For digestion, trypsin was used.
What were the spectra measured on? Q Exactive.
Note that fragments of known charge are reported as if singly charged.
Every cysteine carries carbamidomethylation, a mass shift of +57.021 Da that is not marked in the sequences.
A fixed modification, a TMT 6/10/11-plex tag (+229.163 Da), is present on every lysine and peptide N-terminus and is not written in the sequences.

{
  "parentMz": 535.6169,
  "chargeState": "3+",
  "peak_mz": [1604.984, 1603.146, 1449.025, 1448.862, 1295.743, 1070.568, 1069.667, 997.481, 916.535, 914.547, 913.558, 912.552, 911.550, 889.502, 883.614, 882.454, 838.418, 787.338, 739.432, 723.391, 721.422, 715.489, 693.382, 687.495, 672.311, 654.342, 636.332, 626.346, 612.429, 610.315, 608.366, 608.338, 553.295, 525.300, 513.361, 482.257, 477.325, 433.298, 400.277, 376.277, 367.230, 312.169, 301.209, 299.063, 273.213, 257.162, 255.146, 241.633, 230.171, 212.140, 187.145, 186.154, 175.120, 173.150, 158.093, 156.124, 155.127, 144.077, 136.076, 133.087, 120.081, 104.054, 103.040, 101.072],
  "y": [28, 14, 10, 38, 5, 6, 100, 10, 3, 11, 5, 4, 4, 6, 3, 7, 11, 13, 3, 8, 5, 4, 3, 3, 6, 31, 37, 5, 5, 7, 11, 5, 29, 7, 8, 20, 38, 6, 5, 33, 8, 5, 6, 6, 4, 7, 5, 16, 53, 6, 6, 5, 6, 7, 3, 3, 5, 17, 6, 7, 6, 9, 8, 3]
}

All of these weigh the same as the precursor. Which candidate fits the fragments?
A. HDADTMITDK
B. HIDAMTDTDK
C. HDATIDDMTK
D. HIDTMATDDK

(C)
Matched b and y ions per candidate: 5 for A, 2 for B, 12 for C and 2 for D.

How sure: 99%
Identified fragments:
mz,ion
104.054,M immonium
230.171,cleaved tag
241.633,b2^2
367.230,b1
376.277,y1
477.325,y2
482.257,b2
525.300,a3
553.295,b3
608.366,y3
626.346,a4
636.332,b4-H2O
654.342,b4
723.391,y4
838.418,y5
882.454,b6
997.481,b7